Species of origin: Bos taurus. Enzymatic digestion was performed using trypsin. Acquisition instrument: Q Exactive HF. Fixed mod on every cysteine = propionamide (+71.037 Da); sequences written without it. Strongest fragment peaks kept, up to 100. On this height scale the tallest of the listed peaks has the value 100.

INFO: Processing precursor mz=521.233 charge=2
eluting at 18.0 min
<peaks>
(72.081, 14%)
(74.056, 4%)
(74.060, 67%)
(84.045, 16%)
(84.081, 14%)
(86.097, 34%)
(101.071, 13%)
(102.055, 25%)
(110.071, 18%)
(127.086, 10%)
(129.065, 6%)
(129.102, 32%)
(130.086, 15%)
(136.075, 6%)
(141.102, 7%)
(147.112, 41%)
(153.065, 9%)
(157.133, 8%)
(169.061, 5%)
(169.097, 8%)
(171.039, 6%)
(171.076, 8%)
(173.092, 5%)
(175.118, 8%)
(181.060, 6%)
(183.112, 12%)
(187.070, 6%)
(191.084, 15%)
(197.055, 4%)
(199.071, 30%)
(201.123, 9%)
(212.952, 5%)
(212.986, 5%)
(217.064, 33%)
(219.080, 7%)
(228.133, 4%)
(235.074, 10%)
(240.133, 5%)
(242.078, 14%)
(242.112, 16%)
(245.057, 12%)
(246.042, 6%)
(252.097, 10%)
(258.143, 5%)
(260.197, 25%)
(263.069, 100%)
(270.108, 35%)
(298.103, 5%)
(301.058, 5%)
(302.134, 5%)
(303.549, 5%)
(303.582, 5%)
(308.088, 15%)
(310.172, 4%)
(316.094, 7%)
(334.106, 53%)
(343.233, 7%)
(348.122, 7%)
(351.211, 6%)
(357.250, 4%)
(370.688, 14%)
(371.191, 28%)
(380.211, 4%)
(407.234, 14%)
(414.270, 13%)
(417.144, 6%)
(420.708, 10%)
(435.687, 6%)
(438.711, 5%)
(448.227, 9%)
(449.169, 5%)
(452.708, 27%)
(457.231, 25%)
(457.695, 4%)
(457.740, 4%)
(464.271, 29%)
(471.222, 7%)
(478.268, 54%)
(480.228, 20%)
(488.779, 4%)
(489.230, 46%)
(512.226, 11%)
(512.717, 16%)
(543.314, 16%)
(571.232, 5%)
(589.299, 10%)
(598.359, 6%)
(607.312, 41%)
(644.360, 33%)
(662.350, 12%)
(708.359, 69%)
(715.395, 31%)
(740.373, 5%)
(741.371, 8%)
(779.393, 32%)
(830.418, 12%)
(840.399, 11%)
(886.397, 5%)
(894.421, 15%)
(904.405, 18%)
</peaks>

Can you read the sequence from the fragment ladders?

Since the precursor at m/z 521.233 has charge 2+, its neutral mass is 1040.451 Da.

y series, reading in from the C-terminus, initial value water plus a proton (19.018):
y1 147.112: +128.094 = K
y2 260.197: +113.085 = L/I
y3 407.234: +147.037 = M(+15.99)
y4 478.268: +71.034 = A
y5 607.312: +129.044 = E
y6 708.359: +101.047 = T
y7 779.393: +71.034 = A
y8 894.421: +115.028 = D
Between the last y ion and the whole peptide (MH+): 147.04 = M(+15.99)

Beginning at a proton (1.007), read the b ions from the N-terminus:
b2 263.069: +262.062 = a gap consistent with D + M(+15.99), or M + M
b3 334.106: +71.037 = A

The peptide in the match is M(+15.99)DATEAM(+15.99)IK, at 1040.452 Da by calculation. The steps do not tell L from I, so the letters chosen there are not shown by the ladders.

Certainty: 0.99
Explained peaks: 74.06 is T immonium, 84.05 is E-H2O immonium, 84.08 is K-NH3 immonium, 86.10 is L/I immonium, 102.06 is E immonium, 129.10 is y_1-H2O, 130.09 is y_1-NH3, 147.11 is y_1, 199.07 is b_2-CH4SO, 235.07 is a_2, 245.06 is b_2-H2O, 260.20 is y_2, 263.07 is b_2, 270.11 is b_3-CH4SO, 302.13 is internal ATE, 316.09 is b_3-H2O, 334.11 is b_3, 343.23 is y_3-CH4SO, 348.12 is internal EAM(+15.99), 407.23 is y_3, 414.27 is y_4-CH4SO, 417.14 is b_4-H2O, 438.71 is y_8-H2O++, 449.17 is internal TEAM(+15.99), 478.27 is y_4, 489.23 is precursor-CH4SO++, 512.23 is precursor-H2O++, 512.72 is precursor-NH3++, 543.31 is y_5-CH4SO, 571.23 is b_6-CH4SO, 589.30 is y_5-H2O, 607.31 is y_5, 644.36 is y_6-CH4SO, 708.36 is y_6, 715.40 is y_7-CH4SO, 779.39 is y_7, 830.42 is y_8-CH4SO, 894.42 is y_8